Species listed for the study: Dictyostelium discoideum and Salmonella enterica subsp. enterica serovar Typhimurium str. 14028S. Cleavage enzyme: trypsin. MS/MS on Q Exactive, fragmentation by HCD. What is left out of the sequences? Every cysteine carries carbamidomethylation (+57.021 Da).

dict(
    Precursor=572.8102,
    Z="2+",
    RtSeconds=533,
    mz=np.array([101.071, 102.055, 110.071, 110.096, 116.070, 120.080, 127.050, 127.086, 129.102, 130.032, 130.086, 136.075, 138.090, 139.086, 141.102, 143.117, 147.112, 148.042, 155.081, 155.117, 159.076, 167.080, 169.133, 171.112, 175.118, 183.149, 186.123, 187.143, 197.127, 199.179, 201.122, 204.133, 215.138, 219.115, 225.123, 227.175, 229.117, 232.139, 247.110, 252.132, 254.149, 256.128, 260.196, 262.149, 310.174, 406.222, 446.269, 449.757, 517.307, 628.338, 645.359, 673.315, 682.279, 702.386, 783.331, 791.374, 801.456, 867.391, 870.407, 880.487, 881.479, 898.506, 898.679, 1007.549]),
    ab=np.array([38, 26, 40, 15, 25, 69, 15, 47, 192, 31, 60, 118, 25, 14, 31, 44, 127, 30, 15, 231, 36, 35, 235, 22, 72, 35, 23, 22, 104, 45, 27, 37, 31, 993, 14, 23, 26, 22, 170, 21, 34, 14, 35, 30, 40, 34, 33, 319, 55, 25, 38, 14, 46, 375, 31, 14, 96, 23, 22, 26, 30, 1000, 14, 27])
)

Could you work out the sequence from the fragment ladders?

The precursor m/z of 572.8102 at charge 2+ translates to a neutral mass of 1143.606 Da.

y series, C-terminal end first, starting from the mass of water plus a proton (19.018):
y1 175.118: +156.100 = R
y2 232.139: +57.021 = G
y4 446.269: +214.130 = perhaps L/I + T (order unknown)
y5 517.307: +71.038 = A
y6 645.359: +128.052 = Q
y7 702.386: +57.027 = G
y8 801.456: +99.070 = V
y9 898.506: +97.050 = P
Spacing between the final y ion and MH+: 246.11 = perhaps M(+15.99) + V (order unknown)

Partial sequence: <246.11>PVGQA<214.130>GR.

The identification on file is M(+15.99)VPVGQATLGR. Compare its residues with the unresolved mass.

- M(+15.99)V: calculated 246.104, observed 246.11
- TL: calculated 214.132, observed 214.130
Whole peptide: calculated 1143.607 Da, measured 1143.606.

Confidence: 0.99
Fragment assignments: Q immonium = 101.071, int(LG-CO) = 143.117, int(VP-CO) = 169.133, int(LG) = 171.112, y1+ = 175.118, int(TL-CO) = 187.143, int(VP) = 197.127, int(TL) = 215.138, a2+ = 219.115, y2+ = 232.139, b2+ = 247.110, int(PVG) = 254.149, y4+ = 446.269, y9++ = 449.757, y5+ = 517.307, y6-NH3+ = 628.338, y6+ = 645.359, y7+ = 702.386, y8+ = 801.456, y9-NH3+ = 881.479, y9+ = 898.506